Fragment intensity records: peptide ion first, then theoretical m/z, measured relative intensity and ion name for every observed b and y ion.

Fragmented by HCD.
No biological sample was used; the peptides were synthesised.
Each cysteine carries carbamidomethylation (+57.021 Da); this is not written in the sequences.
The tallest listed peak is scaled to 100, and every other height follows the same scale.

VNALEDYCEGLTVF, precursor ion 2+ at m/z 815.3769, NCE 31
166.086 38 y1
214.119 68 b2
265.155 63 y2
285.156 100 b3
366.202 4 y3
398.240 27 b4
527.282 30 b5
642.309 29 b6
805.373 31 b7
965.403 17 b8
1094.446 16 b9
1151.467 40 b10

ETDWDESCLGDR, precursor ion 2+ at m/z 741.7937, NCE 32
175.119 23 y1
231.098 7 b2
290.146 6 y2
346.124 11 b3
347.167 31 y3
460.251 16 y4
532.204 2 b4
620.282 24 y5
647.231 2 b5
707.314 60 y6
836.357 59 y7
951.384 100 y8
1137.463 30 y9
1252.490 28 y10

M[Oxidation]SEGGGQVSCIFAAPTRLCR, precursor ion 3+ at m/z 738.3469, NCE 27
175.119 2 y1
235.075 25 b2
364.117 15 b3
401.721 3 y6^2
421.139 2 b4
437.240 3 y7^2
472.758 3 y8^2
478.160 1 b5
535.182 1 b6
546.293 5 y9^2
602.835 2 y10^2
682.850 6 y11^2
726.366 46 y12^2
762.309 1 b8
775.900 31 y13^2
839.929 11 y14^2
868.440 22 y15^2
873.472 1 y7
896.951 32 y16^2
925.462 100 y17^2
989.983 45 y18^2
1033.499 21 y19^2
1091.578 1 y9

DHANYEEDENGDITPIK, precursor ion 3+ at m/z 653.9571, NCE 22
147.113 19 y1
253.093 8 b2
260.197 4 y2
324.130 7 b3
357.250 100 y3
365.643 18 b6^2
429.240 17 y8^2
430.164 10 b7^2
438.173 20 b4
458.297 57 y4
487.678 12 b8^2
493.761 5 y9^2
551.275 8 y10^2
552.199 19 b9^2
571.381 29 y5
601.237 51 b5
609.221 8 b10^2
615.796 6 y11^2
637.731 15 b11^2
680.317 4 y12^2
686.408 23 y6
695.245 21 b12^2
730.279 73 b6
743.430 90 y7
751.787 8 b13^2
802.311 25 b14^2
857.473 81 y8
859.322 49 b7
974.349 63 b8
986.515 12 y9
1101.542 18 y10
1103.391 37 b9
1230.585 7 y11
1389.483 15 b12

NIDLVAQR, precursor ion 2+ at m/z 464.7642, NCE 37
175.119 31 y1
228.134 20 b2
303.178 7 y2
343.161 14 b3
374.215 34 y3
473.283 33 y4
586.367 55 y5
701.394 100 y6
814.478 2 y7